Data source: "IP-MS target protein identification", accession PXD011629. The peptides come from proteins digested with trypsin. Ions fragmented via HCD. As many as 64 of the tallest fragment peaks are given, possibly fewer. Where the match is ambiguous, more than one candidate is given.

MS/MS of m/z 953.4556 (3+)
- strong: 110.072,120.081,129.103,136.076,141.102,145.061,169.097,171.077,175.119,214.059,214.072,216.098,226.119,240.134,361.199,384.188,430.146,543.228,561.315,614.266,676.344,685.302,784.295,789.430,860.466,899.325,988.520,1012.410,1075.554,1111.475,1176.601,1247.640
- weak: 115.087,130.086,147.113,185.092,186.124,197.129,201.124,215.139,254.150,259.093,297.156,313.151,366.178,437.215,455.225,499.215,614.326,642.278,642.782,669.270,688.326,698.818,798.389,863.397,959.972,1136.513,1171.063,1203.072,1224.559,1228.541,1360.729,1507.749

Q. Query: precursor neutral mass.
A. By the relation M = (m/z − 1.00728) × 3, M is 2857.345 Da.

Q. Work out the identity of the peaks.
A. 175.119 = y(1) | 361.199 = y(2) | 561.315 = y(4) | 676.344 = y(5) | 789.430 = y(6) | 860.466 = y(7) | 988.520 = y(8) | 1075.554 = y(9) | 1176.601 = y(10) | 1247.640 = y(11) | 1360.729 = y(12) | 1507.749 = y(13) | 145.061 = b(2) | 216.098 = b(3) | 313.151 = b(4) | 384.188 = b(5) | 455.225 = b(6) | 366.178 = b(5)-H2O | 437.215 = b(6)-H2O | 226.119 = internal GAP | 240.134 = internal APA | 297.156 = internal GAPA | 499.215 = internal PAAGSD | 110.072 = Imm-H

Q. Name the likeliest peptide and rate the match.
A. SGAPAAGSDQVHSWM(ox)LATSQALDTVWR (secure)

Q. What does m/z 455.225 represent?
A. At m/z 455.225 the ion is b(6), which denotes the first 6 residues (SGAPAA), charge 1+.

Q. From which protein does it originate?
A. Inactive ubiquitin thioesterase OTULINL (OTULINL, Q9NUU6, Homo sapiens), residues 16 to 42.

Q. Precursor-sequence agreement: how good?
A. m/z calculated: 953.4557. Resulting error: -0.1 ppm.